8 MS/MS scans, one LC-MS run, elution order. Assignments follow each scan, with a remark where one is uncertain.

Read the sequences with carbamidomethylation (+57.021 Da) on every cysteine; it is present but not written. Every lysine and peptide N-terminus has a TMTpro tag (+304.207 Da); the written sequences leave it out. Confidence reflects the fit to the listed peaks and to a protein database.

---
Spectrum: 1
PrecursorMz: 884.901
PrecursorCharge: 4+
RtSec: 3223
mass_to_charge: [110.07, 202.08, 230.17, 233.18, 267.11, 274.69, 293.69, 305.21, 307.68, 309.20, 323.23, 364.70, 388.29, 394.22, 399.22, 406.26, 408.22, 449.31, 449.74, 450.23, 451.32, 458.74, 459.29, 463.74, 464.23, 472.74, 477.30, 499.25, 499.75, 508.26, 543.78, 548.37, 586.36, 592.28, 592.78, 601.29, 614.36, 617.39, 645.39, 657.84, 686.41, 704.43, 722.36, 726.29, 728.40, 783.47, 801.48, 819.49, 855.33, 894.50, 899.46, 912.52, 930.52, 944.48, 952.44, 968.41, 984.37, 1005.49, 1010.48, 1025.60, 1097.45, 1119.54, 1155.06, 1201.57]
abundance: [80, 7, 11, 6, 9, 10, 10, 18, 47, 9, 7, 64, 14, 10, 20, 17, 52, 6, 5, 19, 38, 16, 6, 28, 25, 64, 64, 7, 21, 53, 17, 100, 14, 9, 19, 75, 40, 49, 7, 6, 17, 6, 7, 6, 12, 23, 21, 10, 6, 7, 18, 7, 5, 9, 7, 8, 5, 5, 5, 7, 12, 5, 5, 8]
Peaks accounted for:
451.32: y1 +K
548.37: y2 +P
274.69: y2^2
899.46: y5 +PSS[Phospho]
450.23: y5^2
406.26: b1 +T
477.30: b2 +A
614.36: b3 +H
307.68: b3^2
728.40: b4 +N
364.70: b4^2
408.22: b5^2 +S
944.48: b6 +E
472.74: b6^2
508.26: b7^2 +A
543.78: b8^2 +A
1201.57: b9 +D
601.29: b9^2
657.84: b10^2 +L
722.36: b11^2 +E
617.39: y3-H3PO4
309.20: y3-H3PO4^2
704.43: y4-H3PO4
801.48: y5-H3PO4
930.52: y6-H3PO4
1010.48: y6-H2O
459.29: b2-H2O
399.22: b5-H2O^2
463.74: b6-H2O^2
464.23: b6-NH3^2
499.25: b7-H2O^2
499.75: b7-NH3^2
592.28: b9-H2O^2
592.78: b9-NH3^2
449.31: a2
586.36: a3
202.08: int. NS
267.11: int. EH
110.07: H immonium
305.21: intact tag
Possible peptides:
* TAHNSEAADLEES[Phospho]FNEHELEPSS[Phospho]PK: firm, 99%

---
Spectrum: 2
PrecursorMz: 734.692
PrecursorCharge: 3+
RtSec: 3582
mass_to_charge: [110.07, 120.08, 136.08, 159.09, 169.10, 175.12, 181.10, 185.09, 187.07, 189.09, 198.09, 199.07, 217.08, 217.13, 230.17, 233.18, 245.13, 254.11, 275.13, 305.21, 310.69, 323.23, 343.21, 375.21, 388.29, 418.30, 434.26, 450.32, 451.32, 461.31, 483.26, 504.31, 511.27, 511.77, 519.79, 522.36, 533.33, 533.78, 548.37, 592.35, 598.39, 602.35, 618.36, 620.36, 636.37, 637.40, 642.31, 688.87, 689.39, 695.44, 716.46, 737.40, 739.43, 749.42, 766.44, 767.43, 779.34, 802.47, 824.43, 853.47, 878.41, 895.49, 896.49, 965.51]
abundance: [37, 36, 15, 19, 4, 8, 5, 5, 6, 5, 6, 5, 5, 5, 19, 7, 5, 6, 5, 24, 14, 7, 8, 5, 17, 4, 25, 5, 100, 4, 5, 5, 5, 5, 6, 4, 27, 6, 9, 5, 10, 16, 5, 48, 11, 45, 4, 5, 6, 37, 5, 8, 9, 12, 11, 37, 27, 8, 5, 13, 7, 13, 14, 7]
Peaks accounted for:
451.32: y1 +K
637.40: y2 +W
766.44: y3 +E
853.47: y4 +S
434.26: b1 +E
533.33: b2 +V
620.36: b3 +S
767.43: b4 +F
895.49: b5 +Q
310.69: y2-NH3^2
375.21: y3-NH3^2
602.35: b3-H2O
749.42: b4-H2O
739.43: a4
187.07: int. GE
189.09: int. ES-CO
199.07: int. ES-H2O
217.08: int. ES
120.08: F immonium
159.09: W immonium
305.21: intact tag
896.49: b5 isotope
Possible peptides:
* EVSFQS[Phospho]TGESEWK: fair, 65%
* EVSFQST[Phospho]GESEWK: speculative, 35%
Same sequence; the site is what is uncertain.

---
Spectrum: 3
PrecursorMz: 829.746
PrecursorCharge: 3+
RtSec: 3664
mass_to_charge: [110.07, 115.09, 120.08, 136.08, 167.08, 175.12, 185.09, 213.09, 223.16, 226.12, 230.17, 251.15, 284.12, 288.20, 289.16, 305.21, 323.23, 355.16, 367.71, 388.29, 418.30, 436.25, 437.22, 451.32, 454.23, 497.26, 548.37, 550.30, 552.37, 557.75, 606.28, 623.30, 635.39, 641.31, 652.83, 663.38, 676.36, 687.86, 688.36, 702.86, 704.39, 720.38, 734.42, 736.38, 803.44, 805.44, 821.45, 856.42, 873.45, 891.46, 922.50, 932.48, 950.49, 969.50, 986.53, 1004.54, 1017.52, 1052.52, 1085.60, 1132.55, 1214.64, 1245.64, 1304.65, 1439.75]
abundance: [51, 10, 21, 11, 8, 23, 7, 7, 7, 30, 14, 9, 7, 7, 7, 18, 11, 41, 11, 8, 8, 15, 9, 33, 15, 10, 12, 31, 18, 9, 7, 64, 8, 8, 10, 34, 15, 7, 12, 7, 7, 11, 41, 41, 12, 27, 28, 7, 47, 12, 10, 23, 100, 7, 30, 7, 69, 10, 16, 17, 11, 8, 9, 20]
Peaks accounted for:
175.12: y1 +R
289.16: y2 +N
497.26: y4 +AH
436.25: b1 +M
550.30: b2 +N
663.38: b3 +L
734.42: b4 +A
821.45: b5 +S
950.49: b6 +E
1304.65: b9 +PQE
623.30: y6-H3PO4
736.38: y7-H3PO4
873.45: y8-H3PO4
437.22: y8-H3PO4^2
986.53: y9-H3PO4
1085.60: y10-H3PO4
1214.64: y11-H3PO4
1439.75: y13-H3PO4
720.38: y13-H3PO4^2
803.44: b5-H2O
932.48: b6-H2O
635.39: a3
922.50: a6
223.16: int. LH-CO
226.12: int. PQ
251.15: int. LH
355.16: int. EPQ
454.23: int. PQEV
110.07: H immonium
305.21: intact tag
Possible peptides:
* MNLASEPQEVLHIGS[Phospho]AHNR: firm, 99%

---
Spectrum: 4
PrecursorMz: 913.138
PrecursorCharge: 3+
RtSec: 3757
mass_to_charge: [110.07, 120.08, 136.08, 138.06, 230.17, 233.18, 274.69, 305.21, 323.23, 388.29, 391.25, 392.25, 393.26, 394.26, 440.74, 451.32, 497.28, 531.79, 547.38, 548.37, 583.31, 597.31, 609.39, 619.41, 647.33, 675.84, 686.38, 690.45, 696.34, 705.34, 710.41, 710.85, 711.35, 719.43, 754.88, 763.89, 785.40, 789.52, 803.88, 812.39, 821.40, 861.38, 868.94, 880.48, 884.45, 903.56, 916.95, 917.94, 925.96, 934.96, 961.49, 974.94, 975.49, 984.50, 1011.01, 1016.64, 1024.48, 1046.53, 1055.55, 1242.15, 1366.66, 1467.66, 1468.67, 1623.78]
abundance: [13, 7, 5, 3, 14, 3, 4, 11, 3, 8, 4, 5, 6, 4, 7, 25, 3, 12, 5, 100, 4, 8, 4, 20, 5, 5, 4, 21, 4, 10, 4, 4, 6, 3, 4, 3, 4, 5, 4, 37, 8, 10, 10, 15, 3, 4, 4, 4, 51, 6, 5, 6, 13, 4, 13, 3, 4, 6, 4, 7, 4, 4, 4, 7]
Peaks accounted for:
451.32: y1 +K
548.37: y2 +P
274.69: y2^2
619.41: y3 +A
690.45: y4 +A
789.52: y5 +V
903.56: y6 +N
1016.64: y7 +L
440.74: b5^2
497.28: b6^2 +I
861.38: b12^2
974.94: b14^2 +LN
1024.48: b15^2 +V
531.79: b7-H3PO4^2
597.31: b8-H3PO4^2
705.34: b10-H3PO4^2
754.88: b11-H3PO4^2
1623.78: b12-H3PO4
812.39: b12-H3PO4^2
868.94: b13-H3PO4^2
925.96: b14-H3PO4^2
975.49: b15-H3PO4^2
1011.01: b16-H3PO4^2
1046.53: b17-H3PO4^2
305.21: intact tag
Possible peptides:
* TGTCRIS[Phospho]MSEVDLNVAAPK: firm, 98%

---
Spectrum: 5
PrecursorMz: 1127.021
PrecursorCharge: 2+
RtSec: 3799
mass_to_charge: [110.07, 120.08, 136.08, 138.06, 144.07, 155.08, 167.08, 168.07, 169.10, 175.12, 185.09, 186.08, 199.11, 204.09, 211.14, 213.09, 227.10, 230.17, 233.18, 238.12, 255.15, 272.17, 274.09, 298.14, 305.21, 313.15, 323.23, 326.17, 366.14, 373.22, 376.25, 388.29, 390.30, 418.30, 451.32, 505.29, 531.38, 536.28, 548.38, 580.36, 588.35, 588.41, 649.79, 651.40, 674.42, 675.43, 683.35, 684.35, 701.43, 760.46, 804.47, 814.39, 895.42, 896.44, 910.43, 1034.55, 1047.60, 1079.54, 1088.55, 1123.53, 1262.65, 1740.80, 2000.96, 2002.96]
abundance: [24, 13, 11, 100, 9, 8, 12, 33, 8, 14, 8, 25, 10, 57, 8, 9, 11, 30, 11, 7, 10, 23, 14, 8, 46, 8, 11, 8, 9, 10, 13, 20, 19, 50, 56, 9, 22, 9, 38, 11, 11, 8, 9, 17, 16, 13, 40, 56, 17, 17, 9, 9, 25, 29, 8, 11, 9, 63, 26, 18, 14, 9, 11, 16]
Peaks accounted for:
175.12: y1 +R
272.17: y2 +P
373.22: y3 +T
536.28: y4 +Y
683.35: y5 +F
895.42: y7 +PD
418.30: b1 +L
531.38: b2 +L
588.41: b3 +G
675.43: b4 +S
255.15: y2-NH3
390.30: a1
120.08: F immonium
136.08: Y immonium
305.21: intact tag
Possible peptides:
* LLGSENDTGS[Phospho]PDFYTPR: tentative, 60%
* LLGSENDT[Phospho]GSPDFYTPR: speculative, 35%
Same sequence; the site is what is uncertain.

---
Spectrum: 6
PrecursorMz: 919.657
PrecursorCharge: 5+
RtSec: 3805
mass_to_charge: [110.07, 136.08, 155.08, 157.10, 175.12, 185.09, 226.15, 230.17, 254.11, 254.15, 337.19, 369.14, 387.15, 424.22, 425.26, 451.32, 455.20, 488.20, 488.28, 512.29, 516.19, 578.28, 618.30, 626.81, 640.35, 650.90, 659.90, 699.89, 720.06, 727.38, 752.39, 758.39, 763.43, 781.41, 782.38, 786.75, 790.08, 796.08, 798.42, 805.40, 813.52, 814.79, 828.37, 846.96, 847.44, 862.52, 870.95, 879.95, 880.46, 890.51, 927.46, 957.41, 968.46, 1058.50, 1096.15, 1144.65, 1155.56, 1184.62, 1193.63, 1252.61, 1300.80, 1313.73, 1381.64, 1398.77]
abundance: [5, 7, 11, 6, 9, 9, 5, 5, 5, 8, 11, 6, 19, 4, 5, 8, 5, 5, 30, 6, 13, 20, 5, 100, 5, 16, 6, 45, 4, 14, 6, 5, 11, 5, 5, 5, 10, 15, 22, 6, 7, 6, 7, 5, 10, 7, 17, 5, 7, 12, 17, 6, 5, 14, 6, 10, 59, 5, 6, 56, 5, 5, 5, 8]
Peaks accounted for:
175.12: y1 +R
425.26: y3 +HL
512.29: y4 +S
640.35: y5 +Q
727.38: y6 +S
798.42: y7 +A
927.46: y8 +E
1058.50: y9 +M
1155.56: y10 +P
578.28: y10^2
1252.61: y11 +P
626.81: y11^2
1381.64: y12 +E
782.38: b4
758.39: b14^3
1193.63: b15^2 +I
796.08: b15^3
847.44: b17^3 +PG
880.46: b18^3 +V
618.30: y11-NH3^2
488.28: b2-H3PO4
1398.77: b7-H3PO4
699.89: b7-H3PO4^2
1144.65: b15-H3PO4^2
1184.62: b15-H2O^2
155.08: int. PG
157.10: int. GV
185.09: int. SP
254.15: int. PGV
387.15: int. PSSD
455.20: int. EPPM
516.19: int. PSSDE
110.07: H immonium
Possible peptides:
* NS[Phospho]PVTKT[Phospho]PPRDLPTIPGVTSPSSDEPPMEASQSHLR: fair, 80%
* NS[Phospho]PVT[Phospho]KTPPRDLPTIPGVTSPSSDEPPMEASQSHLR: speculative, 10%
Same sequence; the site is what is uncertain.

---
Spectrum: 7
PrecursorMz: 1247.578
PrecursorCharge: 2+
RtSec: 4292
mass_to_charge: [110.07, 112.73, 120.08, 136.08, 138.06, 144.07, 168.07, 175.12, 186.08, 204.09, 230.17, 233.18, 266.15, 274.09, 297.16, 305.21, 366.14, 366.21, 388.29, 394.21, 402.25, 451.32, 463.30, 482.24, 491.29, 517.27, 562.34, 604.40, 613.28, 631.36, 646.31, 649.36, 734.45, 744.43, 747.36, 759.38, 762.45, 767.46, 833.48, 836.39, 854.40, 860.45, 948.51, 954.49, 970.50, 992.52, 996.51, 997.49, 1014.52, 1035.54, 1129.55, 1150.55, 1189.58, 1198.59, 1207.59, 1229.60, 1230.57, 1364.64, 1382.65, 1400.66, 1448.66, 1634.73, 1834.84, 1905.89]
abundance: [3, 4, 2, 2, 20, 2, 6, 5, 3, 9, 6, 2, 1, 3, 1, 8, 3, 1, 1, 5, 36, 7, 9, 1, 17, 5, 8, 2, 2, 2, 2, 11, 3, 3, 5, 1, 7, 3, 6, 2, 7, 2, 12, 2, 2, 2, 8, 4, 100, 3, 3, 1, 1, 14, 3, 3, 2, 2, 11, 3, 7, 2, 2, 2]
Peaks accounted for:
175.12: y1 +R
402.25: y4 +GLG
517.27: y5 +D
646.31: y6 +E
747.36: y7 +T
860.45: y8 +L
1014.52: y10 +PG
1129.55: y11 +D
491.29: b1 +W
562.34: b2 +A
649.36: b3 +S
762.45: b4 +L
833.48: b5 +A
948.51: b6 +D
1035.54: b7 +S
996.51: y10-H2O
997.49: y10-NH3
1448.66: y14-H3PO4
1834.84: y18-H3PO4
1905.89: y19-H3PO4
631.36: b3-H2O
744.43: b4-H2O
1382.65: b10-H3PO4
463.30: a1
734.45: a4
613.28: int. PGLTED
136.08: Y immonium
305.21: intact tag
Possible peptides:
* WASLADSYS[Phospho]DPGLTEDGLGR: good, 95%

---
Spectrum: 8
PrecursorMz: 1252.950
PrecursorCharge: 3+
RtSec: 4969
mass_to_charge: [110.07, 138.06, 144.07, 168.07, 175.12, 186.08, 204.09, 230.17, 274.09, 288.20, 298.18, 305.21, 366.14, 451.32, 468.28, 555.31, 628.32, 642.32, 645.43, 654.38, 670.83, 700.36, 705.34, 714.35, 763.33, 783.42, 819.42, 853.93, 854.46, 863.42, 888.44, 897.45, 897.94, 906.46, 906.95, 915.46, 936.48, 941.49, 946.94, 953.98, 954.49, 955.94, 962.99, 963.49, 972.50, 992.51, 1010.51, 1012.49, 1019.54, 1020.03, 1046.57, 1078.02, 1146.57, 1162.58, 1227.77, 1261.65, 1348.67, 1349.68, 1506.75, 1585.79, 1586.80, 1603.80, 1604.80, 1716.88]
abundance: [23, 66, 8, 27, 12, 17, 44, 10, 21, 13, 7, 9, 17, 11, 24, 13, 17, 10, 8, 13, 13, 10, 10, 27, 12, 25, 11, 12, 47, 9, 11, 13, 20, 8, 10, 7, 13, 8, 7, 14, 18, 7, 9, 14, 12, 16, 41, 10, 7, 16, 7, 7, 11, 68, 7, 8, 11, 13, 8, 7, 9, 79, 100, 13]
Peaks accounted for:
175.12: y1 +R
288.20: y2 +L
936.48: y8
1162.58: y10 +PE
1261.65: y11 +V
1348.67: y12 +S
1506.75: y14 +SA
1603.80: y15 +P
1716.88: y16 +L
468.28: b1 +Y
555.31: b2 +S
654.38: b3 +V
783.42: b4 +E
854.46: b5 +A
941.49: b6 +S
1585.79: y15-H2O
1010.51: b7-H3PO4
763.33: b12-H2O^2
915.46: b16-H3PO4^2
298.18: int. SPL
110.07: H immonium
305.21: intact tag
1349.68: y12 isotope
1586.80: y15-H2O isotope
1604.80: y15 isotope
Possible peptides:
* YSVEASS[Phospho]PGHGSPLSSLLPSASVPESMTISELR: fair, 80%
* YSVEASSPGHGS[Phospho]PLSSLLPSASVPESMTISELR: speculative, 10%
Same sequence; the site is what is uncertain.

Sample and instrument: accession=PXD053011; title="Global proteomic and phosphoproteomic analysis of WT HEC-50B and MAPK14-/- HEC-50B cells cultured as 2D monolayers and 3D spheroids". Derived from Homo sapiens. Experimental condition: strain: HEC-50B; material: cells; time: 12 days culture; extract: phosphopeptides (Fe-NTA enrichment); mixed conditions: wild type and MAPK14 knockout, 2D monolayer and 3D spheroid; fraction: 2. The peptides result from digestion with trypsin. MS2 spectra: HCD, acquired on Orbitrap Exploris 480.